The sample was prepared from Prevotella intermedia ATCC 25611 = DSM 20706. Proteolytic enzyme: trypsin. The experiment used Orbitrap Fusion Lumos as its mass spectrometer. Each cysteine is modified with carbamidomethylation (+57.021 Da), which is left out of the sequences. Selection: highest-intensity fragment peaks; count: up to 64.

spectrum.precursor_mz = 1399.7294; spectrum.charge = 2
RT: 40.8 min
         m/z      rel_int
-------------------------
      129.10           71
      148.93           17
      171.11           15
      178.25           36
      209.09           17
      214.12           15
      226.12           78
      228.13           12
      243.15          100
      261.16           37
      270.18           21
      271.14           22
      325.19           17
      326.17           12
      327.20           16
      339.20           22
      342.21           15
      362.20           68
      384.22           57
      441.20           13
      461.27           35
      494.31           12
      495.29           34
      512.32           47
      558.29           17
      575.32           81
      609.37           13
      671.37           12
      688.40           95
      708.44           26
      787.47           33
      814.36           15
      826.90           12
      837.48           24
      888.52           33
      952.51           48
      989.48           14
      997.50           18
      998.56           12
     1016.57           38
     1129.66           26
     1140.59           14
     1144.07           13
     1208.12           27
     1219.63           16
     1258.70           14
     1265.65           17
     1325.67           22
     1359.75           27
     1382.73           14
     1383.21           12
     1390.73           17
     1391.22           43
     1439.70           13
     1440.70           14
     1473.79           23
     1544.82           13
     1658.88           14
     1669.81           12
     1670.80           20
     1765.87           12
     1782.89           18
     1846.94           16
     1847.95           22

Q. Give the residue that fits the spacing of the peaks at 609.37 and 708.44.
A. Observed 99.07, residue mass 99.07, matched to valine (V).

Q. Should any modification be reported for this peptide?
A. No, nothing to report.

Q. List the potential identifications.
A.
#1 IGVNKPVEDSTNANTEIQTVLNVTNK - firm

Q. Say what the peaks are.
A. {"y1-18": 129.10, "b2": 171.11, "internal VN": 214.12, "internal LN": 228.13, "y2-18": 243.15, "y2": 261.16, "b3": 270.18, "internal GVN": 271.14, "internal PVE": 326.17, "internal VLN": 327.20, "internal VNK": 342.21, "y3": 362.20, "b4": 384.22, "internal PVED": 441.20, "y4": 461.27, "b5-18": 494.31, "b5-17": 495.29, "b5": 512.32, "y5-17": 558.29, "y5": 575.32, "b6": 609.37, "y6-17": 671.37, "y6": 688.40, "b7": 708.44, "y7": 787.47, "b8": 837.48, "y8": 888.52, "b9": 952.51, "b19-18^2+": 997.50, "y9-18": 998.56, "y9": 1016.57, "y10": 1129.66, "b11": 1140.59, "y21^2+": 1144.07, "y22^2+": 1208.12, "y11": 1258.70, "b13": 1325.67, "y12": 1359.75, "prec-18^2+": 1390.73, "prec-17^2+": 1391.22, "b14": 1439.70, "b14 isotope": 1440.70, "y13": 1473.79, "y14": 1544.82, "y15": 1658.88, "b16": 1669.81, "b17-17": 1765.87, "b17": 1782.89, "y17": 1846.94, "y17 isotope": 1847.95}